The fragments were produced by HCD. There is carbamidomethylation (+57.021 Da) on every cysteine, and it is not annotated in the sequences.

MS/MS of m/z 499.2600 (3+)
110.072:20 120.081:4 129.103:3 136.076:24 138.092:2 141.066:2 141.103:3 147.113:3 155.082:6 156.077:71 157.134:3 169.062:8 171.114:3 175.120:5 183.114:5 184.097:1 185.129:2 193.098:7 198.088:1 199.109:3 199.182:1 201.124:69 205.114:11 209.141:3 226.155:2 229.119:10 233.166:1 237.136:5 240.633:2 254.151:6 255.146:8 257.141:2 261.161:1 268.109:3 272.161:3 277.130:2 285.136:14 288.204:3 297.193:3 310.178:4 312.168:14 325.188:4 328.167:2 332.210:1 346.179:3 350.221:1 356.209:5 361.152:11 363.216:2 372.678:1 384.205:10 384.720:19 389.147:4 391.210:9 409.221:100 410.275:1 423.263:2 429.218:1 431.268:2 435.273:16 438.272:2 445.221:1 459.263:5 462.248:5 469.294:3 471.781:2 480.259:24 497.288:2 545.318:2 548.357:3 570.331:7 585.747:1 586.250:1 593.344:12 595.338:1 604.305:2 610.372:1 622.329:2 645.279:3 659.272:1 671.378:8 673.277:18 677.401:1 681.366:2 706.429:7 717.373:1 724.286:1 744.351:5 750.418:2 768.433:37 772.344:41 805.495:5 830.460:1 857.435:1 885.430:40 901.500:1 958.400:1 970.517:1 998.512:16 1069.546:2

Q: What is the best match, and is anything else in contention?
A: EGGYFHVLLAPGVH (fairly high)

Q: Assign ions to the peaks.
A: 110.072 Imm-H | 120.081 Imm-F | 136.076 Imm-Y | 155.082 PG internal | 156.077 y1 | 157.134 LA-CO internal | 169.062 b2-H2O | 185.129 LA internal | 205.114 y4^2 | 237.136 y2-H2O | 240.633 y5^2 | 254.151 PGV internal | 255.146 y2 | 257.141 FH-CO internal | 285.136 FH internal | 312.168 y3 | 325.188 APGV internal | 350.221 HVL internal | 384.205 FHV internal | 389.147 b4-H2O | 391.210 y4-H2O | 409.221 y4 | 471.781 y9^2 | 480.259 y5 | 497.288 FHVL internal | 545.318 y10^2 | 593.344 y6 | 673.277 b6-H2O | 706.429 y7 | 772.344 b7-H2O | 805.495 y8 | 885.430 b8-H2O | 998.512 b9-H2O | 1069.546 b10-H2O

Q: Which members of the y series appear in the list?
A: y1, y2, y3, y4, y5, y6, y7, y8, y9 and y10.

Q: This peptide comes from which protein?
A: Carboxypeptidase D (CPD, O75976), residues 1244 to 1257.

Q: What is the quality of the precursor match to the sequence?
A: The theoretical m/z is 499.2613, which gives an error of -2.5 ppm.